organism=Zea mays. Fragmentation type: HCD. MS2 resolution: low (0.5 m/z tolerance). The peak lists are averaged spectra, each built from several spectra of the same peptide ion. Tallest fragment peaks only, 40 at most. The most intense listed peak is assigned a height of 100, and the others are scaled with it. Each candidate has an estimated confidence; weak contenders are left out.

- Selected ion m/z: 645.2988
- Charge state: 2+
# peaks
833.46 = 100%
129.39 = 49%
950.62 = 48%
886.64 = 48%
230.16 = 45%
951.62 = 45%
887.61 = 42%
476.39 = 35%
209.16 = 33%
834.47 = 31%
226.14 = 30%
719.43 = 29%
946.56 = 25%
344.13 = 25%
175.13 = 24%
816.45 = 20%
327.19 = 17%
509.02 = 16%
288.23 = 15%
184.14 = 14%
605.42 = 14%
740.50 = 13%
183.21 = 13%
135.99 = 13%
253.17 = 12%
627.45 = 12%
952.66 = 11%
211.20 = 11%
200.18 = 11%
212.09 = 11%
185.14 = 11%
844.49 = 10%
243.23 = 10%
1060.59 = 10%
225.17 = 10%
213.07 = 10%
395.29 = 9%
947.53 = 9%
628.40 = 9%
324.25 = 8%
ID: DNNINNEGMLR
Probability: 99%
Modifications: none
Formula: C50H84N18O20S
Share of listed intensity explained: 44%
Bond coverage: 8 of 10
Interpreted peaks: y1 175.13, y2 288.23, y4 476.39, y5 605.42, y6 719.43, y7 833.46, y8 946.56, y9 1060.59, b2 230.16, b3 344.13, y7-NH3 816.45, b3-NH3 327.19, y7 M+1 834.47, y8 M+1 947.53